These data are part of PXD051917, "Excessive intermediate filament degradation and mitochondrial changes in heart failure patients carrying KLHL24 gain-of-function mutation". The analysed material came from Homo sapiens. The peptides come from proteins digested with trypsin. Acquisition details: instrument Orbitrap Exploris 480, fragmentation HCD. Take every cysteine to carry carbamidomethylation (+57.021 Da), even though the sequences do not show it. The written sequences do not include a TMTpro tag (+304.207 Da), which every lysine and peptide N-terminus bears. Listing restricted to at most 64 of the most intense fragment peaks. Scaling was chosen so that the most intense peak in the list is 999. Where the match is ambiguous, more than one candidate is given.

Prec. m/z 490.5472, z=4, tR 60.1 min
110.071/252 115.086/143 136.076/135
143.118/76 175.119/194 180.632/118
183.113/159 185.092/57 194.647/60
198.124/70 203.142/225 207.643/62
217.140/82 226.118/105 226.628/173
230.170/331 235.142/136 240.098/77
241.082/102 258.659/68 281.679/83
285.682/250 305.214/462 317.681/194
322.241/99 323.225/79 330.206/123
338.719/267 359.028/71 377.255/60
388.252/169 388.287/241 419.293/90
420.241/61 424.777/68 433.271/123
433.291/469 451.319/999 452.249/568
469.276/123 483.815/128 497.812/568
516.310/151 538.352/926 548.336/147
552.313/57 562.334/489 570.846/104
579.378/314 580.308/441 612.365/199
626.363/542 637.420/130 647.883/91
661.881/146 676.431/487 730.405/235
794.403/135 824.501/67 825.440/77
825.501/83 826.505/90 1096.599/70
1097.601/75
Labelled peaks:
* 305.21 = intact tag
* 424.78 = b2-NH3²⁺
* 433.27 = b1
* 433.29 = b2²⁺
* 451.32 = y1
* 497.81 = b3²⁺
* 538.35 = y2
* 562.33 = b4²⁺
* 626.36 = b5²⁺
* 637.42 = y3
* 661.88 = b6²⁺
Candidate: QKEEQAVSK, very strong, 99%
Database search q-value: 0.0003 | From protein: Ankyrin-2 (ANK2, Q01484) | Precursor neutral mass: 1958.160 Da | Order not shown by the fragments: none